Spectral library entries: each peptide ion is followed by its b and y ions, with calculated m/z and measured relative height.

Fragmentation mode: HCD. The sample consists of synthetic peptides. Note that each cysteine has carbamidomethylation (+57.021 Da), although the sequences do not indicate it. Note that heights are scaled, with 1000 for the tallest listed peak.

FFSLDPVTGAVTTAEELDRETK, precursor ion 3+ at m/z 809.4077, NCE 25
147.113(35) = y(1)
248.160(55) = y(2)
295.144(660) = b(2)
382.176(330) = b(3)
495.260(41) = b(4)
533.304(55) = y(4)
610.287(300) = b(5)
648.331(19) = y(5)
696.354(24) = y(12)++
760.384(89) = y(14)++
806.408(21) = b(7)
860.442(38) = y(16)++
890.458(24) = y(7)
908.968(1000) = y(17)++
966.481(408) = y(18)++
1023.023(108) = y(19)++
1066.540(479) = y(20)++
1090.537(27) = y(9)
1140.074(23) = y(21)++

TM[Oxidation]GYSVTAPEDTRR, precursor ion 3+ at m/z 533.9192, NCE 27
175.119(10) = y(1)
216.638(23) = y(3)++
249.090(120) = b(2)
274.151(5) = y(4)++
306.112(31) = b(3)
387.199(29) = y(6)++
422.717(22) = y(7)++
432.268(18) = y(3)
469.175(12) = b(4)
473.241(91) = y(8)++
522.775(66) = y(9)++
547.295(4) = y(4)
556.207(3) = b(5)
566.291(247) = y(10)++
647.823(109) = y(11)++
655.276(3) = b(6)
676.334(1000) = y(12)++
676.337(1000) = y(5)
749.851(55) = y(13)++
773.390(10) = y(6)
844.427(2) = y(7)
945.475(3) = y(8)
1131.575(1) = y(10)

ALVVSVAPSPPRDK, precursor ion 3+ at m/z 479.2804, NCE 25
147.113(42) = y(1)
185.128(639) = b(2)
262.140(8) = y(2)
284.197(261) = b(3)
306.677(44) = y(5)++
350.193(15) = y(6)++
383.265(37) = b(4)
398.719(439) = y(7)++
418.241(18) = y(3)
434.238(304) = y(8)++
470.297(20) = b(5)
483.772(122) = y(9)++
515.294(22) = y(4)
527.288(765) = y(10)++
576.822(903) = y(11)++
612.346(129) = y(5)
626.356(1000) = y(12)++
682.898(28) = y(13)++
699.378(64) = y(6)
796.431(760) = y(7)
867.468(159) = y(8)
966.537(26) = y(9)
1053.569(62) = y(10)
1364.790(6) = y(13)

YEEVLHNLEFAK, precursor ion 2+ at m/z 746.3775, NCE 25
147.113(289) = y(1)
218.150(285) = y(2)
293.113(548) = b(2)
365.218(345) = y(3)
422.156(739) = b(3)
429.727(51) = y(7)++
486.269(75) = y(8)++
494.261(108) = y(4)
499.751(6) = b(8)++
521.224(448) = b(4)
535.803(170) = y(9)++
564.272(71) = b(9)++
600.325(751) = y(10)++
607.345(86) = y(5)
634.308(158) = b(5)
637.806(55) = b(10)++
664.846(250) = y(11)++
673.325(22) = b(11)++
721.388(454) = y(6)
771.367(237) = b(6)
858.447(1000) = y(7)
885.410(77) = b(7)
971.531(711) = y(8)
998.494(104) = b(8)
1070.599(217) = y(9)
1127.537(275) = b(9)
1199.642(244) = y(10)
1274.605(181) = b(10)
1328.684(27) = y(11)
1345.642(201) = b(11)

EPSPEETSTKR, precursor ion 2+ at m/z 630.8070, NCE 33
175.119(184) = y(1)
227.103(174) = b(2)
303.214(57) = y(2)
314.135(127) = b(3)
404.262(63) = y(3)
425.717(36) = y(7)++
474.243(1000) = y(8)++
491.294(177) = y(4)
517.759(408) = y(9)++
566.286(151) = y(10)++
592.341(467) = y(5)
721.384(509) = y(6)
850.427(323) = y(7)
947.479(624) = y(8)
1034.511(326) = y(9)

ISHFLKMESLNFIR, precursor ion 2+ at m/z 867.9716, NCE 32
175.119(371) = y(1)
338.182(590) = b(3)
485.251(546) = b(4)
569.308(85) = y(9)++
598.335(313) = b(5)
699.384(60) = y(11)++
749.430(319) = y(6)
767.914(506) = y(12)++
811.430(346) = y(13)++
878.473(505) = y(7)
1009.514(1000) = y(8)
1137.609(896) = y(9)
1250.693(771) = y(10)
1397.761(482) = y(11)

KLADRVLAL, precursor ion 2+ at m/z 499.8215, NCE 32
132.102(111) = y(1)
203.139(80) = y(2)
242.186(57) = b(2)
292.679(12) = b(5)++
342.214(16) = b(6)++
398.756(101) = b(7)++
434.274(97) = b(8)++
571.393(101) = y(5)
584.352(21) = b(5)
683.420(31) = b(6)
686.420(86) = y(6)
757.457(1000) = y(7)
796.504(82) = b(7)
867.541(53) = b(8)
870.541(826) = y(8)

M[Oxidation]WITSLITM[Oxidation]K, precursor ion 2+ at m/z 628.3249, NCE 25
147.113(70) = y(1)
294.148(60) = y(2)
334.122(492) = b(2)
395.196(240) = y(3)
447.206(421) = b(3)
508.280(126) = y(4)
548.254(88) = b(4)
621.364(79) = y(5)
708.396(301) = y(6)
748.370(19) = b(6)
809.444(1000) = y(7)
861.454(26) = b(7)
922.528(693) = y(8)
1108.607(68) = y(9)

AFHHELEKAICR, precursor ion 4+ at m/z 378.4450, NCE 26
175.119(32) = y(1)
219.113(49) = b(2)
224.620(17) = y(3)++
247.119(18) = b(4)++
260.139(24) = y(4)++
311.640(23) = b(5)++
324.187(88) = y(5)++
335.150(198) = y(2)
355.182(14) = b(9)+++
356.172(53) = b(3)
368.182(21) = b(6)++
385.869(78) = y(9)+++
388.708(37) = y(6)++
431.556(1000) = y(10)+++
432.704(12) = b(7)++
445.250(54) = y(7)++
448.234(179) = y(3)
480.579(597) = y(11)+++
493.231(31) = b(4)
496.751(33) = b(8)++
509.771(88) = y(8)++
519.271(311) = y(4)
532.270(19) = b(9)++
578.301(381) = y(9)++
622.273(20) = b(5)
646.830(30) = y(10)++
647.366(72) = y(5)
776.408(29) = y(6)
864.400(22) = b(7)
889.492(22) = y(7)